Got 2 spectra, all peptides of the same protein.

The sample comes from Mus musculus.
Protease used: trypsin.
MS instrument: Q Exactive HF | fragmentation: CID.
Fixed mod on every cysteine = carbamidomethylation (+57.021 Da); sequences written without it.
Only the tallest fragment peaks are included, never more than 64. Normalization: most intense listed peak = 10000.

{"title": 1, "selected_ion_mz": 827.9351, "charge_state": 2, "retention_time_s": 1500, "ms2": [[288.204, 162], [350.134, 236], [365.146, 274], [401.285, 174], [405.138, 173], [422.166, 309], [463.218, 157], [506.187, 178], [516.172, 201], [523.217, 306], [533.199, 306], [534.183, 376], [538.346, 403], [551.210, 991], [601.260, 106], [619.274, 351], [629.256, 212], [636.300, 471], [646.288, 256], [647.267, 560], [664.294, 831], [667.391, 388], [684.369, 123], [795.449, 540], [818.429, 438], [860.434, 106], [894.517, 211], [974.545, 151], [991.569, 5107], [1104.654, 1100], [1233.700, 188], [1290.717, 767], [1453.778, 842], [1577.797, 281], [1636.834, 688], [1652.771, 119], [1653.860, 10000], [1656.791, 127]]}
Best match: SNYGELPVQEHLLR
Estimated confidence: secure
Peaks accounted for: 288.204 is y2+, 350.134 is internal YGE, 365.146 is b3+, 401.285 is y3+, 405.138 is b4-NH3+, 422.166 is b4+, 463.218 is internal YGEL, 523.217 is a5+, 533.199 is b5-H2O+, 534.183 is b5-NH3+, 538.346 is y4+, 551.210 is b5+, 619.274 is b11-NH3++, 636.300 is a6+, 646.288 is b6-H2O+, 647.267 is b6-NH3+, 664.294 is b6+, 667.391 is y5+, 795.449 is y6+, 894.517 is y7+, 974.545 is y8-NH3+, 991.569 is y8+, 1104.654 is y9+, 1233.700 is y10+, 1290.717 is y11+, 1453.778 is y12+

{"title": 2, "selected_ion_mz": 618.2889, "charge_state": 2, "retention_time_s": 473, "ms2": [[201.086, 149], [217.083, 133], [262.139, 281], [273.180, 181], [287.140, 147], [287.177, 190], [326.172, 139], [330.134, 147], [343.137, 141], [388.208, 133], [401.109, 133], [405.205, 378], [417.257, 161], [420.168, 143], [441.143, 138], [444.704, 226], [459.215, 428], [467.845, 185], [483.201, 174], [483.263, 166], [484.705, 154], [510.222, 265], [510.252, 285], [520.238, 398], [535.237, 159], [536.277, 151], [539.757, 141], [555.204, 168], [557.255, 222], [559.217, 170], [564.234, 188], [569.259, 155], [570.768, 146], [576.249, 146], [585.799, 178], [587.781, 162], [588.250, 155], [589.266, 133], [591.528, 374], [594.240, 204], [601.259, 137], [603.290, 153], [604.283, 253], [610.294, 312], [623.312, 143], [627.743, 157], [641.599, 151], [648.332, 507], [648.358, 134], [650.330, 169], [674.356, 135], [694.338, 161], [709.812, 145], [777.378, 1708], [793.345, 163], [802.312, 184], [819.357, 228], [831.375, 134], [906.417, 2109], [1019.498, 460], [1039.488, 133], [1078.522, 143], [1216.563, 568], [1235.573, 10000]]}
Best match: SELEEKDTER
Estimated confidence: secure
Peaks accounted for: 217.083 is b2+, 287.140 is y2-NH3+, 405.205 is y3+, 444.704 is y7-H2O++, 459.215 is b4+, 510.252 is y8++, 520.238 is y4+, 588.250 is b5+, 648.332 is y5+, 777.378 is y6+, 831.375 is b7+, 906.417 is y7+, 1019.498 is y8+, 1235.573 is precursor+

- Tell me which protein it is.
  Cytospin-A (Specc1l, Q2KN98).

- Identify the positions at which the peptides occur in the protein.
  SELEEKDTER (675-684), SNYGELPVQEHLLR (907-920).

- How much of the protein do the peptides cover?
  2% of the sequence (24 out of 1118 residues).